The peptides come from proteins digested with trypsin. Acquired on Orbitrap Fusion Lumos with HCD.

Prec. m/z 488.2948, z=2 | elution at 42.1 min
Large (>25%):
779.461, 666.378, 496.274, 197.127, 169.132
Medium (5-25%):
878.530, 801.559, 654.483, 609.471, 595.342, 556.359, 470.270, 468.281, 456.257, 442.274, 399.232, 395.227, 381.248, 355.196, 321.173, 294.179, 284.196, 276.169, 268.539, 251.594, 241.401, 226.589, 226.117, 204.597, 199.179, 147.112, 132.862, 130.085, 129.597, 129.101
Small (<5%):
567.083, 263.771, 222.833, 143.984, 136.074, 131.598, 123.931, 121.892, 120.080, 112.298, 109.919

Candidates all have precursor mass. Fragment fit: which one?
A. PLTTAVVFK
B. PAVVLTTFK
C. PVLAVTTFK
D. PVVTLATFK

C = PVLAVTTFK.

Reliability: very high, 99%
Matched peaks:
mz,ion
120.080,Imm-F
129.101,y1-H2O+
130.085,y1-NH3+
147.112,y1+
169.132,a2+
197.127,b2+
276.169,y2-H2O+
284.196,internal VLA
294.179,y2+
381.248,b4+
395.227,y3+
496.274,y4+
595.342,y5+
666.378,y6+
779.461,y7+
878.530,y8+